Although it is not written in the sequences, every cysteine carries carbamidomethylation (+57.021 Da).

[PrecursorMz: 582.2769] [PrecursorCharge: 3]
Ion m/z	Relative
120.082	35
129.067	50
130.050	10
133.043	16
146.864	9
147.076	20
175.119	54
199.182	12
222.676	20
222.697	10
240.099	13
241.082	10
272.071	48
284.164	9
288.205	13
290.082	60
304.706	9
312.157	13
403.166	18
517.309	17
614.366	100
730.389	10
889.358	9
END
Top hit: [Formyl]-TCLLEQENDPTQLR
Match confidence: highly likely, 90%
Mods: formylation on the N-terminus
Calculated monoisotopic mass: 1743.8098 Da
Precursor error: -0.5 ppm
Intensity explained: 59%
Cleavages seen: 7 of 13
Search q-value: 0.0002
Protein match: Biotin carboxylase (SMACR_09567, A0A8S8ZG96)
Species: Sordaria macrospora
Measured neutral mass: 1743.809 Da
Stretches of unproven order: L4-D9, T11-Q12
Annotated peaks: 175.12 y1, 288.21 y2, 517.31 y4, 614.37 y5, 130.05 b1, 290.08 b2, 403.17 b3, 272.07 b2-18, 133.04 immonium C(cam)

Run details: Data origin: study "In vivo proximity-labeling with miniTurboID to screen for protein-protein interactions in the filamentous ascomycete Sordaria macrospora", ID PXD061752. The origin of the sample is Sordaria macrospora. Sample conditions: material: mycelium, biotin affinity-enriched proteins; medium: Biomalt maize medium. The proteins were cleaved with trypsin. Instrument = Q Exactive HF. These are deconvoluted peaks, so an ion of higher charge, the precursor included, can appear at its 1+ m/z.